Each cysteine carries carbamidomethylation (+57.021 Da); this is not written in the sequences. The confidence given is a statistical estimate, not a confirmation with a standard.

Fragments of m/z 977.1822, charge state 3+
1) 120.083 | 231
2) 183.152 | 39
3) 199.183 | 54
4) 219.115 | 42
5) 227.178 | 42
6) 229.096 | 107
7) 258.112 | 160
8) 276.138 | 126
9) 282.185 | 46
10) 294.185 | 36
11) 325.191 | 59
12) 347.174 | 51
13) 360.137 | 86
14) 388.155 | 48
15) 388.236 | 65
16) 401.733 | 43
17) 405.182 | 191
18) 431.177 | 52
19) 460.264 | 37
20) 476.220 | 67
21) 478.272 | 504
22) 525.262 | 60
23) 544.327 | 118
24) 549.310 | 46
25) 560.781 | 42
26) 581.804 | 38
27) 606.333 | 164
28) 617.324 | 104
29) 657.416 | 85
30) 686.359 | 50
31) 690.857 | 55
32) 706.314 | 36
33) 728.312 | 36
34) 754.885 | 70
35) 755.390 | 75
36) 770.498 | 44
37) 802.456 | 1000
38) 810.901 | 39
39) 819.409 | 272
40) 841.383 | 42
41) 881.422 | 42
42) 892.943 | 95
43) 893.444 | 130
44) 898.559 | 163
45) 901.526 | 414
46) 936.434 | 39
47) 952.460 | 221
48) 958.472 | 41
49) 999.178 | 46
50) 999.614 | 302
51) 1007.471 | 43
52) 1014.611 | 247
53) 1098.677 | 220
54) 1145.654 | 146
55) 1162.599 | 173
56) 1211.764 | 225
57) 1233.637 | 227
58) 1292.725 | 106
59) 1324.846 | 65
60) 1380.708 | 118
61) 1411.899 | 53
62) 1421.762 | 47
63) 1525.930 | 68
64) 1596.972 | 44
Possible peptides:
- IINGGSHSDAPIAFQEFMIVPVGAPSFK	0.99
Modifications: none
Formula: C135H205N33O38S
Calculated monoisotopic mass: 2928.4844 Da
Matched intensity: 75%
Cleavages seen: 17 of 27
From protein: Enolase (eno, A0AAW9JYH5)
Protein's organism: Carnobacterium maltaromaticum
Precursor neutral mass: 2928.525 Da
Peptide ends: one end was not made by the enzyme
Order not shown by the fragments: N3-D9, P21-V22, P25-S26, F27-K28
Assigned peaks:
mz,ion
294.19,y2
478.27,y4
549.31,y5
606.33,y6
802.46,y8
401.73,y8^2
901.53,y9
1014.61,y10
1145.65,y11
1292.73,y12
1421.76,y13
227.18,b2
881.42,b9
952.46,b10
525.26,b11^2
1162.60,b12
581.80,b12^2
1233.64,b13
617.32,b13^2
1380.71,b14
690.86,b14^2
754.89,b15^2
819.41,b16^2
892.94,b17^2
958.47,b18^2
460.26,y4-18
810.90,b16-17^2
199.18,a2
219.12,int. AF
229.10,int. NGG
258.11,int. QE
276.14,int. FQ
282.19,int. API
325.19,int. PVGA
347.17,int. AFQ
405.18,int. FQE
476.22,int. AFQE
686.36,int. PIAFQE
120.08,imm F
755.39,b15^2 isotope
893.44,b17^2 isotope

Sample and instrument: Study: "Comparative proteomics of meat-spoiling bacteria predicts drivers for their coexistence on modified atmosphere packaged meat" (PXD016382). The sample: material: bacterial cells; medium: meat simulation medium; time: exponential growth phase. Peptides were produced with trypsin as the protease. Instrument used: Q Exactive HF-X. Fragmentation used: HCD.